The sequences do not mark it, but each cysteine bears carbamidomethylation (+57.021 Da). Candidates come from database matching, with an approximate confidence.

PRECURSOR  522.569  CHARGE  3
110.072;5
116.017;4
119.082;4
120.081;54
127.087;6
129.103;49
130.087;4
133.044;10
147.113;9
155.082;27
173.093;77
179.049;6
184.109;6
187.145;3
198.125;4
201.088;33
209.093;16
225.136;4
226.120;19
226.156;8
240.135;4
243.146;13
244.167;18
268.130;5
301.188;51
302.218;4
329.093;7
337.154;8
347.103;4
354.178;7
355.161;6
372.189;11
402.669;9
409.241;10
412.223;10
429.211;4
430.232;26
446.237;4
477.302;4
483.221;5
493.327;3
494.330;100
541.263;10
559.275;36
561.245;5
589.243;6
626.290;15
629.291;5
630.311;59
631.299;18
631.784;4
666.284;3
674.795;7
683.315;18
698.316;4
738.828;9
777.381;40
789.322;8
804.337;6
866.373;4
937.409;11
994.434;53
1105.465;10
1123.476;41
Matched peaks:
m/z 147.113: y1 +K
m/z 244.167: y2 +P
m/z 301.188: y3 +G
m/z 430.232: y4 +E
m/z 559.275: y5 +E
m/z 630.311: y6 +A
m/z 777.381: y7 +F
m/z 937.409: y8 +C
m/z 994.434: y9 +G
m/z 1123.476: y10 +E
m/z 626.290: y11^2 +K
m/z 683.315: y12^2 +N
m/z 201.088: b2 +AE
m/z 629.291: b6
m/z 789.322: b7 +C
m/z 129.103: y1-H2O
m/z 130.087: y1-NH3
m/z 226.156: y2-H2O
m/z 412.223: y4-H2O
m/z 541.263: y5-H2O
m/z 1105.465: y10-H2O
m/z 674.795: y12-NH3^2
m/z 738.828: y13-H2O^2
m/z 173.093: a2
m/z 127.087: int GP-CO
m/z 155.082: int GP
m/z 243.146: int NK
m/z 329.093: int EGC-H2O
m/z 347.103: int EGC
m/z 354.178: int ENK-H2O
m/z 372.189: int ENK
m/z 429.211: int NKEG
m/z 120.081: Imm-F
m/z 133.044: Imm-C(cam)
Proposed peptide: AENKEGCFAEEGPK - 0.99
Modifications: only the fixed ones; Chemical formula: C65H100N18O25S; Intensity explained: 73%; Cleavages seen: 12 of 13; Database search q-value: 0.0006; Neutral mass: 1564.685 Da; Order not fixed by the main ion series: A1-E2

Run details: The sample comes from Ursus arctos arctos. EDTA plasma denatured with deoxycholate, reduced, alkylated, 50K MWCO filtration, permeate trypsin digested, StageTip desalted; nanoLC (C18, 60 min gradient) Q Exactive HF, data-dependent top-20 HCD, positive mode. Protein cleavage by trypsin. The spectra come from Q Exactive HF, and fragmentation was by HCD.